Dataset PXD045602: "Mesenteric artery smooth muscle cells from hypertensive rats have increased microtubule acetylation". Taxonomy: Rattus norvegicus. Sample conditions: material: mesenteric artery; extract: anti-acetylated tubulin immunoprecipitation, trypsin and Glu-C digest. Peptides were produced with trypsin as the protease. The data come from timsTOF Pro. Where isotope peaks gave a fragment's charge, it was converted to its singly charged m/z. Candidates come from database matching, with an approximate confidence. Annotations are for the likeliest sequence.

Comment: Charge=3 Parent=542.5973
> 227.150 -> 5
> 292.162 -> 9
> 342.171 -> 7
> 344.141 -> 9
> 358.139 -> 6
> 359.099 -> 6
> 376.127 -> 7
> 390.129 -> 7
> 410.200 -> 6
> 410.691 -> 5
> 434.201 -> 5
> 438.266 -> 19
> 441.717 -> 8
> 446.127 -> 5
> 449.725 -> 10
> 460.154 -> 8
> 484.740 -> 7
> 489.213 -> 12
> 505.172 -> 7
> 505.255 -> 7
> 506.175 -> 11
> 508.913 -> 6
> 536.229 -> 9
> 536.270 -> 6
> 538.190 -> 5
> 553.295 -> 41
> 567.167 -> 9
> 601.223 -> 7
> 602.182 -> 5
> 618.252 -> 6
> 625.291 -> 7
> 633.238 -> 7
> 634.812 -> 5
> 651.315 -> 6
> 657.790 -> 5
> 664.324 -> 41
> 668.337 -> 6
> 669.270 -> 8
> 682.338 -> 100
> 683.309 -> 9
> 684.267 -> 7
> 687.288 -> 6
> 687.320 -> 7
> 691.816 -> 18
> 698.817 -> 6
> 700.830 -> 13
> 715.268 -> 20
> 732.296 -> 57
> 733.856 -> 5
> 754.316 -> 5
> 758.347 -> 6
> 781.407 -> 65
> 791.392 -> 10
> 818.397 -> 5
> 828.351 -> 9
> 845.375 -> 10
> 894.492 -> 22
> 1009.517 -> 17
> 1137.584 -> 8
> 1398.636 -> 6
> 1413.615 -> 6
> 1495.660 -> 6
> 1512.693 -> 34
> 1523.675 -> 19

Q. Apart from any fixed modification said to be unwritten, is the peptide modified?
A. Yes: oxidation on M4.

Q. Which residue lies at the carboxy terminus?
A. Lysine, symbol K.

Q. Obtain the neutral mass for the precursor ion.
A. 1624.770 Da, where the mass equals 3 times (m/z − 1.00728).

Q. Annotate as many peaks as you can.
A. {"y3": 438.27, "y4": 553.30, "y5": 682.34, "y6": 781.41, "y7": 894.49, "y8": 1009.52, "y8^2": 505.26, "y9": 1137.58, "y11": 1398.64, "y12": 1512.69, "b3": 342.17, "b4": 489.21, "b6": 732.30, "b7": 845.38, "y4-17": 536.27, "y5-18": 664.32, "y12-17": 1495.66, "b6-17": 715.27, "b7-17": 828.35, "internal YK": 292.16, "internal NNM[Oxidation]": 376.13, "internal NM[Oxidation]QD": 505.17, "internal EDYK": 536.23}

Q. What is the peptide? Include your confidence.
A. LNNM[Oxidation]QDLVEDYKK 99%

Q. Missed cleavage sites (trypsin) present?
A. 1 missed: after K12.

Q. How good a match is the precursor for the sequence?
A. Calc. m/z 542.5995, error -4.1 ppm.